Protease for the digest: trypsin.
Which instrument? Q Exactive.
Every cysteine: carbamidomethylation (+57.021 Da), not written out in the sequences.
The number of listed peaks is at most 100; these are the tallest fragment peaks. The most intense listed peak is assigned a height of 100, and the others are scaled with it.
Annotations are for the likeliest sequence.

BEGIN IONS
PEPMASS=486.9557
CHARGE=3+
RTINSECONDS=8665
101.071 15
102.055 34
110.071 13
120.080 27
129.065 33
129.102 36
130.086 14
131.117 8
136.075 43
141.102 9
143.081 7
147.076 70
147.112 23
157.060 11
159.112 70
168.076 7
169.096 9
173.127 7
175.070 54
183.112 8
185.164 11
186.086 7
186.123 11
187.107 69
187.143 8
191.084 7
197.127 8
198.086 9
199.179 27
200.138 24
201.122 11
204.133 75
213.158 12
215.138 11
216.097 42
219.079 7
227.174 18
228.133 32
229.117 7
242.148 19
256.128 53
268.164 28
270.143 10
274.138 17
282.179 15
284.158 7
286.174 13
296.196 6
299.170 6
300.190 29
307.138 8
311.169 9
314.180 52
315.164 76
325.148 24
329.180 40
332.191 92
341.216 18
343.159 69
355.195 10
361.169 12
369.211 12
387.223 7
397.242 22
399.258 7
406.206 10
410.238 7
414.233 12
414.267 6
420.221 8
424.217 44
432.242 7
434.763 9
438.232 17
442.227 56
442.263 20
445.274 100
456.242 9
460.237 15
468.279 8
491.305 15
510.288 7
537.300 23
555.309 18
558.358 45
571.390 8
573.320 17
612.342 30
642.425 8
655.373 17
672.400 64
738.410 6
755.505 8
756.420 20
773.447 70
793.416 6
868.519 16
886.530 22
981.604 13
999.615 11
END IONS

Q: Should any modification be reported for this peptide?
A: No, nothing to report.

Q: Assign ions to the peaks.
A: 147.112 [y1+], 204.133 [y2+], 332.191 [y3+], 445.274 [y4+], 558.358 [y5+], 672.400 [y6+], 773.447 [y7+], 387.223 [y7++], 886.530 [y8+], 999.615 [y9+], 175.070 [b2+], 274.138 [b3+], 361.169 [b4+], 460.237 [b5+], 573.320 [b6+], 129.102 [y1-H2O+], 130.086 [y1-NH3+], 186.123 [y2-H2O+], 187.107 [y2-NH3+], 314.180 [y3-H2O+], 315.164 [y3-NH3+], 655.373 [y6-NH3+], 756.420 [y7-NH3+], 868.519 [y8-H2O+], 434.763 [y8-H2O++], 981.604 [y9-H2O+], 491.305 [y9-H2O++], 157.060 [b2-H2O+], 256.128 [b3-H2O+], 343.159 [b4-H2O+], 442.227 [b5-H2O+], 555.309 [b6-H2O+], 147.076 [a2+], 432.242 [a5+], 185.164 [int VL-CO], 186.086 [int QG], 187.143 [int LT-CO], 197.127 [int LT-H2O], 198.086 [int TN-H2O], 199.179 [int LL-CO], 200.138 [int NL-CO], 213.158 [int VL], 215.138 [int LT], 216.097 [int TN], 227.174 [int LL], 228.133 [int NL], 242.148 [int IQ], 268.164 [int VSV-H2O], 282.179 [int SVL-H2O], 286.174 [int VSV], 299.170 [int IQG], 300.190 [int SVL], 311.169 [int LTN-H2O], 329.180 [int LTN], 341.216 [int NLI], 399.258 [int VSVL], 442.263 [int LLTN], 101.071 [imm(Q)]

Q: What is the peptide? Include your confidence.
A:
  SSVSVLLTNLIQGK (confidence 99%)

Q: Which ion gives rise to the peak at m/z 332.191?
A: m/z 332.191 represents y3+, namely the last 3 residues (QGK), charge 1+.

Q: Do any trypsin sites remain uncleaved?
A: None.

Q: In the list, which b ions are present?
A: b2, b3, b4, b5 and b6.